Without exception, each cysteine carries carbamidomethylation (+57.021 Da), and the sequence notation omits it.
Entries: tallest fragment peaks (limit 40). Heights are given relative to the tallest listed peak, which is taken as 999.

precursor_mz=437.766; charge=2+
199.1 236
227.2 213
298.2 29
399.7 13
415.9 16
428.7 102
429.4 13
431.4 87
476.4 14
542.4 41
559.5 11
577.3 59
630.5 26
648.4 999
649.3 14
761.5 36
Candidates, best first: {"LIATSLEK": "99%"}
PTMs: none
Chemical formula: C39H71N9O13
Monoisotopic mass: 873.5171 Da
Intensity explained: 90%
Backbone bonds with an ion: 3 of 7
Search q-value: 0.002
Protein match: Adenylosuccinate lyase (purB, Q99SX9)
Neutral mass: 873.517 Da
Specificity: one end was not made by the enzyme
Order not shown by the fragments: T4-K8
What each peak is: a2 = 199.1 | b2 = 227.2 | b3 = 298.2 | prec-H2O++ = 428.7 | y5 = 577.3 | y6-H2O = 630.5 | y6 = 648.4 | y6 isotope = 649.3 | y7 = 761.5

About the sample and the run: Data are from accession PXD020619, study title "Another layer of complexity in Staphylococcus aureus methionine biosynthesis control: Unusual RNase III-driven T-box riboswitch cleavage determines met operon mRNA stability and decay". Sample: Staphylococcus aureus subsp. aureus str. Newman. Recorded for this sample: strain: Newman; material: cells; medium: chemically defined medium without methionine; treatment: methionine addition after methionine deprivation; dose: 10 mM methionine; time: 240 min after methionine addition; method: Orbitrap Elite, label-free. The enzyme used for digestion was trypsin. MS/MS fragmentation: CID. The fragment scans are low resolution (about ±0.5 m/z).